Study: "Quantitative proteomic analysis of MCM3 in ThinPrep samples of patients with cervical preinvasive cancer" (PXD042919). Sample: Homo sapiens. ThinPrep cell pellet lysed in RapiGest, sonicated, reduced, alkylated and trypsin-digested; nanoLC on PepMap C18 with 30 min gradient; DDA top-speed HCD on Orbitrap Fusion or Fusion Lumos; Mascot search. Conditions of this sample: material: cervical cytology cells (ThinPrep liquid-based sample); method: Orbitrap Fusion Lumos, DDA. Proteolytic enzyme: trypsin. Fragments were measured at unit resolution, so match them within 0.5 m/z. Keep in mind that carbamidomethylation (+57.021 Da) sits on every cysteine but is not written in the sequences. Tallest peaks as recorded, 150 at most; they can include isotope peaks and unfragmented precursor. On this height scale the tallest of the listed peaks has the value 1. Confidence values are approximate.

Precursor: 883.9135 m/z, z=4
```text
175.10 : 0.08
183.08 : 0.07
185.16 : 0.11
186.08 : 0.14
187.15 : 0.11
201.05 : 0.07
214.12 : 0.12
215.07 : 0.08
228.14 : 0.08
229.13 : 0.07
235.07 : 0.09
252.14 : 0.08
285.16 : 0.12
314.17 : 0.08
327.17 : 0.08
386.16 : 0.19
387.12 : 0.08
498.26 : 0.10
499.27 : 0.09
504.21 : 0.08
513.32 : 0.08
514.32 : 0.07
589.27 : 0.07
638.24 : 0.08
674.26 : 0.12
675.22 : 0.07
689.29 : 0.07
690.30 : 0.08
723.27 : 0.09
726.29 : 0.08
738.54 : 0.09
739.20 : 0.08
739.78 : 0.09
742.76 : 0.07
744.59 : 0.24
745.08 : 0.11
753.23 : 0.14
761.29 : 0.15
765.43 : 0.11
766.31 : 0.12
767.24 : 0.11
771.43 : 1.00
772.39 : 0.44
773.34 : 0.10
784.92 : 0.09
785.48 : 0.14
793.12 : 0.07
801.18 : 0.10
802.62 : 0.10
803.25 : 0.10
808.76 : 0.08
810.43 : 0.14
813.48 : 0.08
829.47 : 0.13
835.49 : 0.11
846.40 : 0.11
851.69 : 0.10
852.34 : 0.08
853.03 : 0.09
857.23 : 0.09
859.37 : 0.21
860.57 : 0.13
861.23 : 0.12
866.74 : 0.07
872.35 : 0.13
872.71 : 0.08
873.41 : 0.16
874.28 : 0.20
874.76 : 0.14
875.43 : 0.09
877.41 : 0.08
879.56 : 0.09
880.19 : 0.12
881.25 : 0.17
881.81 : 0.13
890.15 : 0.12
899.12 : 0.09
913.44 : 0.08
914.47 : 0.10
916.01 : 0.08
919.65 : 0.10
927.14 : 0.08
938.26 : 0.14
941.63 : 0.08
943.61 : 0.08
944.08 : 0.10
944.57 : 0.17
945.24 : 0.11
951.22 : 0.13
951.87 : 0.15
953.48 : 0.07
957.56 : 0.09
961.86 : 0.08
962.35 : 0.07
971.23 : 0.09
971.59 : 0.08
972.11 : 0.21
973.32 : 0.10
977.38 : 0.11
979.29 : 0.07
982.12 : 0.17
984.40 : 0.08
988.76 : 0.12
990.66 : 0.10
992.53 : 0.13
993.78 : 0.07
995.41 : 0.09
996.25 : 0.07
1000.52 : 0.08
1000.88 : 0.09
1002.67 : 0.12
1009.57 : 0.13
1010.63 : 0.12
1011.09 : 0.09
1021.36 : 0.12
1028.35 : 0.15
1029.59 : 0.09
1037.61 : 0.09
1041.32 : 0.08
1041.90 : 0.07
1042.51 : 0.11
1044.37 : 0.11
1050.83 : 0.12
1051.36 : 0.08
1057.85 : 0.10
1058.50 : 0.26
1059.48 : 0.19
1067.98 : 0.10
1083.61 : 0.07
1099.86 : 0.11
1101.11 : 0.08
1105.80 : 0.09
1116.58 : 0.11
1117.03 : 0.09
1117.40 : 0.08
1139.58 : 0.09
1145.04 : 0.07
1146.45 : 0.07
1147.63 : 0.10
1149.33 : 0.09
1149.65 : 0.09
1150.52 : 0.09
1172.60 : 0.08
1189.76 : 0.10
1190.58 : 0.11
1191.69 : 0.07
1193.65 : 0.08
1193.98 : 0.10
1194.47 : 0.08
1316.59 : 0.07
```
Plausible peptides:
- NHEEEM(+15.99)KEFSNQVVGQVNVEMDATPGIDLTR [0.85]
- NHEEEMKEFSNQVVGQVNVEM(+15.99)DATPGIDLTR [0.05]
Modified residues: oxidation on M6; Elemental formula: C147H234N42O55S2; Monoisotopic mass: 3531.6246 Da; Precursor error: +0.1 ppm; Matched intensity: 17%; Cleavages seen: 12 of 30; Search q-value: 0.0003; Source protein: Keratin, type I cytoskeletal 13 (KRT13, P13646); Location: 242-272; Order not fixed by the main ion series: N1-H2, E3-K7, E8-F9, S10-G15, V17-E20, M21-D22, G26-I27, D28-T30
Identified fragments (best match):
y1 175.10
b2 252.14
y4 504.21
y6 674.26
y7 771.43
y7 iso1 772.39
y8 872.35
y16++ 880.19
b7 914.47
y9 943.61
b16++ 951.87
y10 or b18++ 1058.50
y11 1189.76
b9 1190.58
b9 iso1 1191.69